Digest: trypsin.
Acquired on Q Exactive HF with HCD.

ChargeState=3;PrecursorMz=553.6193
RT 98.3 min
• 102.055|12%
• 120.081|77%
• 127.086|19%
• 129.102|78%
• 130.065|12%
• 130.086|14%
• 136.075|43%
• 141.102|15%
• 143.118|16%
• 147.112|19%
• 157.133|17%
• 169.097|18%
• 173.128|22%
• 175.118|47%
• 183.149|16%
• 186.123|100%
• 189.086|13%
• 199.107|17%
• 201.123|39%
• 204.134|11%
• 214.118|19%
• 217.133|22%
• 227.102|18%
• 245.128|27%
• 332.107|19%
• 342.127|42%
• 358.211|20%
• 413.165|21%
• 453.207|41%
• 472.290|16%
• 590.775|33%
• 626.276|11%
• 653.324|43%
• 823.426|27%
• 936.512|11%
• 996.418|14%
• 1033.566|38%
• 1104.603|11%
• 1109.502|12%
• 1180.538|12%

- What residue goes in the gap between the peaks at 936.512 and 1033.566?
  The step is 97.054; proline (P) has residue mass 97.053 and matches it.

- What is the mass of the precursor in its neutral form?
  In daltons, 1657.836, from (m/z − 1.00728) × 3.

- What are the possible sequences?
  NVPEDAPLGLTVYDR (confidence 0.99)

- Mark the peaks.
  186.12 is a2; 175.12 is y1; 653.32 is y5; 136.08 is Y immonium; 342.13 is int PED; 453.21 is y3; 1033.57 is y9; 823.43 is y7; 413.17 is int PEDA; 214.12 is b2; 102.06 is E immonium; 1104.60 is y10; 936.51 is y8; 626.28 is b6